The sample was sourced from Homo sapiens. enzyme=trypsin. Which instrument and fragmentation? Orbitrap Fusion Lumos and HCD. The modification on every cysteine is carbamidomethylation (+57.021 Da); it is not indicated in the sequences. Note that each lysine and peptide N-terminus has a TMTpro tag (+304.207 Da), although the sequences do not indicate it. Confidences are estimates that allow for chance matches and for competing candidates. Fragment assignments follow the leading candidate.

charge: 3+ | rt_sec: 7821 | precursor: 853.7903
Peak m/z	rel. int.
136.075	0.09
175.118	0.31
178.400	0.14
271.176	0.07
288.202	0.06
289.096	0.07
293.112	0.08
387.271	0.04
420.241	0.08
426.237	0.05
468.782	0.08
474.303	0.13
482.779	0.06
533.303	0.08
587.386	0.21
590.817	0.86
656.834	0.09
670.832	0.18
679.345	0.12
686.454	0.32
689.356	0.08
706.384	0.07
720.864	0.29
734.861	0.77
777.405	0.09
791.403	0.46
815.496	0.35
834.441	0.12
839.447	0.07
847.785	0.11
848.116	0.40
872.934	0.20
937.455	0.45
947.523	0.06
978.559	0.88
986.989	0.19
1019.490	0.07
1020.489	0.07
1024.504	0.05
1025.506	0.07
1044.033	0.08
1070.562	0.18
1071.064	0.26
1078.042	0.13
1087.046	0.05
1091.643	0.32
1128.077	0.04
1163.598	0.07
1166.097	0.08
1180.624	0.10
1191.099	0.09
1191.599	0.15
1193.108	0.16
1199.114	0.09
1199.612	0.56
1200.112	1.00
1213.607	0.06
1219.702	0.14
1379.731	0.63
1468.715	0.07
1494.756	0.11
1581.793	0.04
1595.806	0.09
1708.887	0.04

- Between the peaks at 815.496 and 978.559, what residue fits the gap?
  The peaks are 163.063 apart, matching tyrosine (Y) with residue mass 163.063.

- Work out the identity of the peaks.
  136.075 = imm Y | 175.118 = y1 | 271.176 = y2-NH3 | 288.202 = y2 | 289.096 = internal-CQ | 293.112 = internal-YE | 387.271 = y3 | 420.241 = b1 | 426.237 = b4++ | 474.303 = y4 | 482.779 = b5++ | 533.303 = b6++ | 587.386 = y5 | 590.817 = b7++ | 670.832 = b8++ | 686.454 = y6 | 706.384 = b3-NH3 | 734.861 = b9++ | 791.403 = b10++ | 815.496 = y7 | 834.441 = b4-NH3 | 847.785 = parent-H2O+++ | 848.116 = parent-NH3+++ | 872.934 = b11++ | 937.455 = b12++ | 947.523 = b5-NH3 | 978.559 = y8 | 986.989 = b13++ | 1070.562 = y17++ | 1071.064 = y17++ M+1 | 1078.042 = b15-H2O++ | 1087.046 = b15++ | 1091.643 = y9 | 1128.077 = b16-NH3++ | 1163.598 = b7-NH3 | 1180.624 = b7 | 1219.702 = y10 | 1379.731 = y11 | 1468.715 = b9 | 1494.756 = y12 | 1581.793 = b10 | 1595.806 = y13 | 1708.887 = y14

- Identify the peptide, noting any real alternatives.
    DRFQLTDCQIYEVLSVIR (99%)